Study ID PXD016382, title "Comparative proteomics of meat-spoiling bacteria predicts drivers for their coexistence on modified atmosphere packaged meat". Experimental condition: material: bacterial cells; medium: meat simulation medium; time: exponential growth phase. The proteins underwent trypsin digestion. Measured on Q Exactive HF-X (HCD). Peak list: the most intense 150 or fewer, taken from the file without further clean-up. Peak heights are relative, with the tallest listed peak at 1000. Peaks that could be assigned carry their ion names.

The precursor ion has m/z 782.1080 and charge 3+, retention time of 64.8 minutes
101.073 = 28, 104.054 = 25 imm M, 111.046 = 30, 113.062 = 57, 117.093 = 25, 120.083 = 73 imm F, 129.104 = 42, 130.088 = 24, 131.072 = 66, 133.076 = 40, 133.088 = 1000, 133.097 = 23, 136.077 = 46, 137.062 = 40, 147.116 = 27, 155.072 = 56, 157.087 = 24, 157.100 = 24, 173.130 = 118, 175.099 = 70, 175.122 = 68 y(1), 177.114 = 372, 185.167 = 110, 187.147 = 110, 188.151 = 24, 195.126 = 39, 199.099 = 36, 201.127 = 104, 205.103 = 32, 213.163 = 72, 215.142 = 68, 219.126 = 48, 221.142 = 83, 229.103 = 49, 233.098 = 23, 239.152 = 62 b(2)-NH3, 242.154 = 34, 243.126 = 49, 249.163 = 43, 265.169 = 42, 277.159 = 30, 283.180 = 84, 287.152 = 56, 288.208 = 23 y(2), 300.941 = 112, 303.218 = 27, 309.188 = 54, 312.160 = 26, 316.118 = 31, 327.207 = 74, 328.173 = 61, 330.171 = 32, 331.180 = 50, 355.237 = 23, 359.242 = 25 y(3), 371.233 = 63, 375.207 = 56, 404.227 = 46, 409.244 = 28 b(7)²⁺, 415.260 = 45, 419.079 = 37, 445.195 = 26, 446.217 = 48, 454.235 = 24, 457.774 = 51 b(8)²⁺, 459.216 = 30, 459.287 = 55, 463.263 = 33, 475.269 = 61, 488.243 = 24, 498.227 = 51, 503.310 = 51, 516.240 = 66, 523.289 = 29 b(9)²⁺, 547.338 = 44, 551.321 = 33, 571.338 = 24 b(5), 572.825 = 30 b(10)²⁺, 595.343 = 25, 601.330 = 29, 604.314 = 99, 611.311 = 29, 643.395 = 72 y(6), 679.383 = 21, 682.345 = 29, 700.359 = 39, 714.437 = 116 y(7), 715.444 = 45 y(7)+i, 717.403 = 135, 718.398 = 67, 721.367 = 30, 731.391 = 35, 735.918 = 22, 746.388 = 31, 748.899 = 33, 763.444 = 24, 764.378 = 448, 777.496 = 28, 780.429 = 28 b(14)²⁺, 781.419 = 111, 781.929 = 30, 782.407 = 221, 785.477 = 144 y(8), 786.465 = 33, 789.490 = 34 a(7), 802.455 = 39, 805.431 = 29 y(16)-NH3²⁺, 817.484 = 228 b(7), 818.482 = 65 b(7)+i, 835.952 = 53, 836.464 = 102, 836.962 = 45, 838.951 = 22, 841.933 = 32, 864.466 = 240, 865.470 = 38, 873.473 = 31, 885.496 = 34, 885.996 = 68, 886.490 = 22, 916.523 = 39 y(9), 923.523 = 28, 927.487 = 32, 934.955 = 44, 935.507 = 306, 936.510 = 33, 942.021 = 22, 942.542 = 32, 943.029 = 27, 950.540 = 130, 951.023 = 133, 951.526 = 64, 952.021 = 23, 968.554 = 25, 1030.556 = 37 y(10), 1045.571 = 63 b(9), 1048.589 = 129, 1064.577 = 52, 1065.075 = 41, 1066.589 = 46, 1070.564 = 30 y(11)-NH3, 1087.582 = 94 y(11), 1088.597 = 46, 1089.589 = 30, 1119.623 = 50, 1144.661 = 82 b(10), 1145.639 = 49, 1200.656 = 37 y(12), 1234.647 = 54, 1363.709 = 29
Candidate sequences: {"RVAPFFVPMVIGNMAAGNIAIR": "90%"}
Intensity explained: 16% | Backbone bonds with an ion: 14 of 21 | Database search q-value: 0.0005 | Residues the ladder does not order: R1-F5, F6-V7, G17-I19
Probably mixed in: SLEDALAFIEAGATR [z=2] - 201.127: b(2) | 330.171: b(3) | 404.227: y(4) | 475.269: y(5) | 516.240: b(5) | 604.314: y(6) | 700.359: b(7) | 717.403: y(7) | 864.466: y(8) | 935.507: y(9) | 1048.589: y(10) | 1363.709: y(13)